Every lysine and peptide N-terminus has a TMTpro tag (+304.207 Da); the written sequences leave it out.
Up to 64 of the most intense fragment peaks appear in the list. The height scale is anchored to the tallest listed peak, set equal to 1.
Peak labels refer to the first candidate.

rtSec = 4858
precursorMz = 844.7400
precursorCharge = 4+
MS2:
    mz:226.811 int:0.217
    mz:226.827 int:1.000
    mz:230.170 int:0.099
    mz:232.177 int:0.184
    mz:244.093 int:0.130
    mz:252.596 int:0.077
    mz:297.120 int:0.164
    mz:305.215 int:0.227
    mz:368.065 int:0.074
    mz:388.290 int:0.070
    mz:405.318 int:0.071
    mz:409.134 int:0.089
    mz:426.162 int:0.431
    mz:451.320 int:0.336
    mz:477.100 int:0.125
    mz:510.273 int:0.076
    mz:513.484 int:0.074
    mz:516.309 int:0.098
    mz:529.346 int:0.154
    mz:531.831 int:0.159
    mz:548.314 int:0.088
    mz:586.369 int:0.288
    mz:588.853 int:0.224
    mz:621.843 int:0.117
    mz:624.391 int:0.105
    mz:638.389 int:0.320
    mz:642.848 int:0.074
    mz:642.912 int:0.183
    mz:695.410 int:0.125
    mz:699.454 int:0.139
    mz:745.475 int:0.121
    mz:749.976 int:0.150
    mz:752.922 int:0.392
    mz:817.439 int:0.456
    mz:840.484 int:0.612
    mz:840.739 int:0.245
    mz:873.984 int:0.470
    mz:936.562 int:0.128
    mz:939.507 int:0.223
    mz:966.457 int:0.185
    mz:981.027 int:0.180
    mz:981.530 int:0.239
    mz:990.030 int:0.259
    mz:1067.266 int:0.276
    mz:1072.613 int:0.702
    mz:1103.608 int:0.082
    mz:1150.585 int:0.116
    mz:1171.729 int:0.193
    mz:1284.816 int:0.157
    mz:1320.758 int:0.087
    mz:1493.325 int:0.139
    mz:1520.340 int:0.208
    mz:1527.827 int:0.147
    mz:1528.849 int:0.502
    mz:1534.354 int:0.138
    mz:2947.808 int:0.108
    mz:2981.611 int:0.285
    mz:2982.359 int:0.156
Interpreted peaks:
305.215,cleaved tag
451.320,y1
516.309,b2
529.346,y4++
531.831,b4++
586.369,y5++
588.853,b5++
638.389,b6++
642.912,y6++
695.410,b7++
699.454,y7++
749.976,y8++
752.922,b8++
817.439,b9++
840.484,parent-NH3++++
840.739,parent-NH3++++ isotope
873.984,b10++
936.562,y11++
939.507,b11++
981.027,b12-H2O++
981.530,b12-H2O++ isotope
990.030,b12++
1171.729,y5
1284.816,y6
Possible sequences:
1. PNNKNVNDELMTLLNSSKK (99%)
Mods: only the fixed ones; Calculated mass: 3374.9338 Da; Precursor error: -0.9 ppm; Share of listed intensity explained: 48%; Cleavages seen: 14 of 18; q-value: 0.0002; Source protein: Iron-containing redox enzyme family protein (Bd2464, Q6MKD5); Location: 2-20; Taxon: Bdellovibrio bacteriovorus; Precursor neutral mass: 3374.931 Da; Order taken from the database: P1-N2, N3-K4, S16-K18

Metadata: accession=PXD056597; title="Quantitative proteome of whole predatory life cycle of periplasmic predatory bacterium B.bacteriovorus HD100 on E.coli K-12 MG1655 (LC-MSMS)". Material from Bdellovibrio bacteriovorus HD100 was analysed. Sample details: strain: HD100 and K-12 MG1655; material: cell pellet; genotype: wild type; medium: Ca/HEPES buffer. Digestion of the proteins employed trypsin. The data come from Orbitrap Fusion Lumos.